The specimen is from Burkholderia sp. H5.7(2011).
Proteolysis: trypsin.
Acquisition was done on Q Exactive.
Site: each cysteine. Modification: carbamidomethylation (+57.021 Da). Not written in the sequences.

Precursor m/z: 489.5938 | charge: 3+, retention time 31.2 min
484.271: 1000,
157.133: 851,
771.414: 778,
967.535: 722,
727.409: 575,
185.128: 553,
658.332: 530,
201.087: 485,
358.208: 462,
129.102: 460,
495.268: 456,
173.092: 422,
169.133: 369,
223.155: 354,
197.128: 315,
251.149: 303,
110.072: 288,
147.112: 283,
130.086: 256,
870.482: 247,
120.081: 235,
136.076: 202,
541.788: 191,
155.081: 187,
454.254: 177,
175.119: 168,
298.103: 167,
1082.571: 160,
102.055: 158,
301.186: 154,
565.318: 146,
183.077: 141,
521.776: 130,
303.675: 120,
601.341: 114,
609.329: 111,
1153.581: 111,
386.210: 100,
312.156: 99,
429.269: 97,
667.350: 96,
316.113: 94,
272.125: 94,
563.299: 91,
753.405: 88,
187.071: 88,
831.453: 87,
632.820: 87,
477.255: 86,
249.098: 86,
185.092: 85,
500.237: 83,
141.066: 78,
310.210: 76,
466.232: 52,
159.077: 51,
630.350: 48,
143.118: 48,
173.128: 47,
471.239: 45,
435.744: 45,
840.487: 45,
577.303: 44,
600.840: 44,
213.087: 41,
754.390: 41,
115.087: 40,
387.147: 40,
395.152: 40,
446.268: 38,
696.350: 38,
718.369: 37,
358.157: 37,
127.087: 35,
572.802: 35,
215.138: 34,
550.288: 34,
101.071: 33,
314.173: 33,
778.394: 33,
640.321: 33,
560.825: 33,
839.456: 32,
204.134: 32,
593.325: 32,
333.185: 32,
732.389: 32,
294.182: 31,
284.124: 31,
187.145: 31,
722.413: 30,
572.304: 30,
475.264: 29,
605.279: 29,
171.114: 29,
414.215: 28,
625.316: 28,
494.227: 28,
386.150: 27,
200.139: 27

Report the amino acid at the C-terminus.
Lysine (K).

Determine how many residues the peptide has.
Peptide length = 14 residues.

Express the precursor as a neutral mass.
The expression (m/z − 1.00728) × 3 evaluates to 1465.760 Da.

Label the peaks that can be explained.
y1 +K = 147.11; y2 +G = 204.13; y3 +P = 301.19; y4 +G = 358.21; y5 +H = 495.27; y6 +Y = 658.33; y7 +L = 771.41; y7²⁺ = 386.21; y8 +V = 870.48; y8²⁺ = 435.74; y9 +P = 967.54; y9²⁺ = 484.27; y10 +D = 1082.57; y10²⁺ = 541.79; y11²⁺ +A = 577.30; b2 +LA = 185.13; b3 +E = 314.17; b5 +AD = 500.24; b7 +PV = 696.35; y1-H2O = 129.10; y1-NH3 = 130.09; y7-NH3 = 754.39; y12-H2O²⁺ = 632.82; a2 = 157.13; int. GP-CO = 127.09; int. GP = 155.08; int. AD-CO = 159.08; int. PV-CO = 169.13; int. AE-CO = 173.09; int. AE-H2O = 183.08; int. DP-CO = 185.09; int. AD = 187.07; int. PV = 197.13; int. AE = 201.09; int. DP = 213.09; int. AEA = 272.13; int. ADP = 284.12; int. EAD-H2O = 298.10; int. PVL = 310.21; int. DPV = 312.16; int. EAD = 316.11; int. LYH = 414.22; E immonium = 102.06; H immonium = 110.07; Y immonium = 136.08

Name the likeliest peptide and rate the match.
LAEADPVLYHGPGK
Chance of being right: 99%
Alternative assignments: none close

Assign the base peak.
The signal at m/z 484.271 corresponds to y9²⁺, namely the last 9 residues (PVLYHGPGK), charge 2+.

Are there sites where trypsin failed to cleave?
No missed cleavages.